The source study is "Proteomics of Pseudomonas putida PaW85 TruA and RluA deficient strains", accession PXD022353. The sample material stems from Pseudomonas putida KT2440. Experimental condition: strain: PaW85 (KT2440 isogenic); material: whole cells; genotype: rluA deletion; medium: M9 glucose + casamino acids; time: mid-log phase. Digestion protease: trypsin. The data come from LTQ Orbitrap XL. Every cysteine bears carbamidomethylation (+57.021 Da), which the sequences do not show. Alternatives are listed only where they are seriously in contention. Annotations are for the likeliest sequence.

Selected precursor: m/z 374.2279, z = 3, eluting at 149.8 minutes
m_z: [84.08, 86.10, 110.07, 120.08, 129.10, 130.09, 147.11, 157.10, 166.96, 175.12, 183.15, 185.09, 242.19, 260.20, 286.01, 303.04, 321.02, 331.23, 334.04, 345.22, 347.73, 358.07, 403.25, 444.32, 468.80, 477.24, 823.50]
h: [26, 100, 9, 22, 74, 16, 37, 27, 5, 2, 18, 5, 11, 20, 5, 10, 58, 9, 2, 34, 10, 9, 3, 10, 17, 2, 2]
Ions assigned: 147.11 y1 +K | 260.20 y2 +L | 331.23 y3 +A | 444.32 y4 +L | 347.73 y6 2+ +HL | 823.50 y7 +E | 468.80 y8 2+ +I | 345.22 y9 3+ +P | 185.09 b2 +SP | 129.10 y1-H2O | 130.09 y1-NH3 | 242.19 y2-H2O | 403.25 y7-H2O 2+ | 157.10 a2 | 477.24 internal PIEH | 84.08 imm. K-NH3 | 86.10 imm. L/I | 110.07 imm. H
Ranking:
* SPIEHLLALK	0.99
Modified residues: none
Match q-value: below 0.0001
Protein's organism: Pseudomonas putida
Neutral mass: 1119.662 Da